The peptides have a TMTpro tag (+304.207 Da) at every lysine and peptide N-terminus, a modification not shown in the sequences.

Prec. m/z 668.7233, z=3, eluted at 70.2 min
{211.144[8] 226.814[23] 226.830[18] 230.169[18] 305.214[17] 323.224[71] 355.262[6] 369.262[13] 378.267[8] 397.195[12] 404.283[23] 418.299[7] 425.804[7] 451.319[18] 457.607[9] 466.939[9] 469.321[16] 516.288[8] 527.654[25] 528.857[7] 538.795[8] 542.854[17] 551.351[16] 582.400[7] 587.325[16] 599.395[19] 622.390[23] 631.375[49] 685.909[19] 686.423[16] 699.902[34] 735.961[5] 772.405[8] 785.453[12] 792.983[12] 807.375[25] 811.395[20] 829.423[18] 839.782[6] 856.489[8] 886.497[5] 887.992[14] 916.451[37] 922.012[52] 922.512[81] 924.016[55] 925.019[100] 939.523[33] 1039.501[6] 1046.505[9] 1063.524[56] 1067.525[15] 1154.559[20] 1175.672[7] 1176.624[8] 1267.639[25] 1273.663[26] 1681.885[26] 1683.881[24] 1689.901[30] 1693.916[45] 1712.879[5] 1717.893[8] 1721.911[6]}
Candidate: KLSFISSVNMNR
Conf.: 90%
Next best: none in contention
Modifications: only the fixed ones
Elemental formula: C76[13C]14H152N20[15N]4O24S
Calculated mass: 2003.1483 Da
Explained intensity: 15%
Bond coverage: 8 of 11
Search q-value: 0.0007
Protein: PLD phosphodiesterase domain-containing protein (Bd1257, Q6MNJ6)
Position in protein: 662-673
Protein's organism: Bdellovibrio bacteriovorus
Neutral mass: 2003.148 Da
Peak annotations: {"y7": 807.375, "y9": 1067.525, "y10": 1154.559, "y11": 1267.639, "b1^2": 369.262, "b2^2": 425.804, "b3^2": 469.321, "b4^2": 542.854, "b5^2": 599.395, "b7^2": 686.423, "b8^2": 735.961, "b9^2": 792.983, "tag ion": 305.214}

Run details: The sample was sourced from Bdellovibrio bacteriovorus HD100. The sample: strain: HD100 and K-12 MG1655; material: cell pellet; genotype: wild type; medium: Ca/HEPES buffer. Proteolysis was carried out with trypsin. MS/MS acquired on Orbitrap Fusion Lumos.